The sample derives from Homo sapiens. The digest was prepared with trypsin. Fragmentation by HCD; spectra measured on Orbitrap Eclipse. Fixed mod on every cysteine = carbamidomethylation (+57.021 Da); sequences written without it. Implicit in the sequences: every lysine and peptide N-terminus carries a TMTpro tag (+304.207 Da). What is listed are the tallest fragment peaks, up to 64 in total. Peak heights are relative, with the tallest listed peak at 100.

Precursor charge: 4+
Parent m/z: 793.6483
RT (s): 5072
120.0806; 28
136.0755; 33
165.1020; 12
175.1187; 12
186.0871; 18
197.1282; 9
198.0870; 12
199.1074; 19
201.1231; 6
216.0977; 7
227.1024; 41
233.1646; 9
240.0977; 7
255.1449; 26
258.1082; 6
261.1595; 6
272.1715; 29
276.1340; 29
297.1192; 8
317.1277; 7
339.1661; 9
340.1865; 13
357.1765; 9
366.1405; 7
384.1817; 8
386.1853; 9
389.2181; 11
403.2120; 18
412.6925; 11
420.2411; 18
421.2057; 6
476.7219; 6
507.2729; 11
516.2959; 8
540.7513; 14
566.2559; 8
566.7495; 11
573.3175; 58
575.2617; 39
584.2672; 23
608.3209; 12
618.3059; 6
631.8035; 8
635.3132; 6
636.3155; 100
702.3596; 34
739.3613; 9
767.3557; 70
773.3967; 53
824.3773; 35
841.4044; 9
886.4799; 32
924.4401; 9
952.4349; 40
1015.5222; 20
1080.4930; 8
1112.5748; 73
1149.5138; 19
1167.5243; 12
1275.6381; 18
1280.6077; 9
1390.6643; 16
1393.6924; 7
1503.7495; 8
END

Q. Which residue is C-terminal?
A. That is arginine (R).

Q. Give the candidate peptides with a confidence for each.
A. DSEMGQQSLLFQIDYPEIAEGIMPR
Confidence in the match: 0.99
Lower-ranked matches: none

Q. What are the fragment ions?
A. 175.12 = y1; 272.17 = y2; 403.21 = y3; 516.30 = y4; 573.32 = y5; 702.36 = y6; 773.40 = y7; 886.48 = y8; 1015.52 = y9; 1112.57 = y10; 1275.64 = y11; 1390.66 = y12; 1503.75 = y13; 420.24 = b1; 507.27 = b2; 636.32 = b3; 767.36 = b4; 824.38 = b5; 952.43 = b6; 1080.49 = b7; 1167.52 = b8; 1280.61 = b9; 1393.69 = b10; 255.14 = y2-17; 386.19 = y3-17; 618.31 = b3-18; 1149.51 = b8-18; 608.32 = a3; 739.36 = a4; 924.44 = a6; 186.09 = internal-GQ; 198.09 = internal-QS-18; 199.11 = internal-PE-28; 201.12 = internal-SL; 216.10 = internal-QS; 227.10 = internal-PE; 233.16 = internal-LF-28; 240.10 = internal-AEG-18; 258.11 = internal-AEG; 261.16 = internal-LF; 276.13 = internal-FQ; 317.13 = internal-MGQ; 340.19 = internal-PEI; 357.18 = internal-QID; 389.22 = internal-LFQ; 120.08 = imm F; 136.08 = imm Y